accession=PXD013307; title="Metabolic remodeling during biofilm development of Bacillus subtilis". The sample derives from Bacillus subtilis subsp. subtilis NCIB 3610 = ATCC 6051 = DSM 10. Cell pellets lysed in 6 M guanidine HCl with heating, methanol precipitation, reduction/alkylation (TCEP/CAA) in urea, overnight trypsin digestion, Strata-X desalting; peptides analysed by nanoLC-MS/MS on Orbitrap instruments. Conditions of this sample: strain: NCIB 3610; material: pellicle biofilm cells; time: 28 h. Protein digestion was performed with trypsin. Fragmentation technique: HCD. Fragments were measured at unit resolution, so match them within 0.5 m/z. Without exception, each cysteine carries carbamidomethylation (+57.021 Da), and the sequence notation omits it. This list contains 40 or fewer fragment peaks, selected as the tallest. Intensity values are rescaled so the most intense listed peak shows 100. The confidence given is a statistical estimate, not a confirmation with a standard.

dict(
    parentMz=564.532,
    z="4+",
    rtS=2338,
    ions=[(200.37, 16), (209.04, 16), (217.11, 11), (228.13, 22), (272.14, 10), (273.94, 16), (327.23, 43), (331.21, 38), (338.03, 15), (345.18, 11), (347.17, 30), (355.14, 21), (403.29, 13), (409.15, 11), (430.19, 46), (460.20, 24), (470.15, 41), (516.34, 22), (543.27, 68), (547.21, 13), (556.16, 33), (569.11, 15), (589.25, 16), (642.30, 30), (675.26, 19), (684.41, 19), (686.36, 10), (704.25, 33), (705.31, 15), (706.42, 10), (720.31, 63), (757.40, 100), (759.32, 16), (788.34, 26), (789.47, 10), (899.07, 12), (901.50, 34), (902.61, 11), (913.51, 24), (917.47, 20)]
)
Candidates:
- HAEAFPADVRDSAAIDEITAR [99%]
Elemental formula: C96H151N29O34
Calculated mass: 2254.0978 Da
Intensity explained: 41%
Bonds covered: 12 of 20
Organism: Bacillus subtilis
Order taken from the database: H1-A2, A7-V9, R10-A13, T19-R21
Peak labels: 347.17 -> y3; 460.20 -> y4; 589.25 -> y5; 704.25 -> y6; 209.04 -> b2; 338.03 -> b3; 409.15 -> b4; 556.16 -> b5; 327.23 -> b6++; 470.15 -> b9++; 684.41 -> b13++; 720.31 -> b14++; 228.13 -> y2-H2O; 686.36 -> y6-H2O; 675.26 -> b13-H2O++; 705.31 -> y6 M+1